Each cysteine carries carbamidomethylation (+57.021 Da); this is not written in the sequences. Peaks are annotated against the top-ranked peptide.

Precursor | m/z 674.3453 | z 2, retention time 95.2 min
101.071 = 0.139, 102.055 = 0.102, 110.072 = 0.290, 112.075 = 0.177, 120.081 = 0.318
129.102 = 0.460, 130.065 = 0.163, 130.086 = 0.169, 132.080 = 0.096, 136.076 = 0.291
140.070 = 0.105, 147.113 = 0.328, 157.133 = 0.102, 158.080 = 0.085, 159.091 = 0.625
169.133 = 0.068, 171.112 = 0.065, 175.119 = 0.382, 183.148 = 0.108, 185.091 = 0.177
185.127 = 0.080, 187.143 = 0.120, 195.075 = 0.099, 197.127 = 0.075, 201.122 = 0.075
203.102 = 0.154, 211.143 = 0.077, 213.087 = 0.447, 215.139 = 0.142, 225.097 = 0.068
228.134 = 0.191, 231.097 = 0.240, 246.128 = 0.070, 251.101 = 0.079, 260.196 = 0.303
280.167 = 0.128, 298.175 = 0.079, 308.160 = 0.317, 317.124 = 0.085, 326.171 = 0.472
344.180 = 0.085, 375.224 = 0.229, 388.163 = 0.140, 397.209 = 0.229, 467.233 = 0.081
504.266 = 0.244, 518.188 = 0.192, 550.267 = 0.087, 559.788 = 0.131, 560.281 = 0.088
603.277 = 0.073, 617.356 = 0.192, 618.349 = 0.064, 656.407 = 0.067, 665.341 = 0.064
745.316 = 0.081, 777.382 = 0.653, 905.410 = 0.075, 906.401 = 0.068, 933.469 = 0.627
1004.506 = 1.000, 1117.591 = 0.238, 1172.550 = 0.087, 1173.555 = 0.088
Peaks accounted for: 147.113 is y1, 260.196 is y2, 375.224 is y3, 504.266 is y4, 777.382 is y6, 933.469 is y7, 1004.506 is y8, 1117.591 is y9, 231.097 is b2, 344.180 is b3, 129.102 is y1-H2O, 130.086 is y1-NH3, 213.087 is b2-H2O, 326.171 is b3-H2O, 397.209 is b4-H2O, 102.055 is a1, 203.102 is a2, 665.341 is precursor-H2O^2+, 157.133 is int(IA-CO), 185.127 is int(IA), 187.143 is int(TI-CO), 197.127 is int(TI-H2O), 215.139 is int(TI), 228.134 is int(AK[+27.9949]), 388.163 is int(AK[+27.9949]C), 518.188 is int(CIED)
Peptide: ETIAK[+27.9949]CIEDLK [high]
Elemental formula: C57H98N14O21S
Theoretical neutral mass: 1346.6752 Da
Error: +0.7 ppm
Explained intensity: 57%
Backbone bonds with an ion: 8 of 10
Neutral mass: 1346.676 Da
Order not shown by the fragments: E1-T2, C6-I7

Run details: Taxonomy: Mus musculus. Conditions of this sample: genotype: wild type; material: heart; extract: integral membrane fraction (carbonate-extracted); time: adult. For digestion, trypsin was used.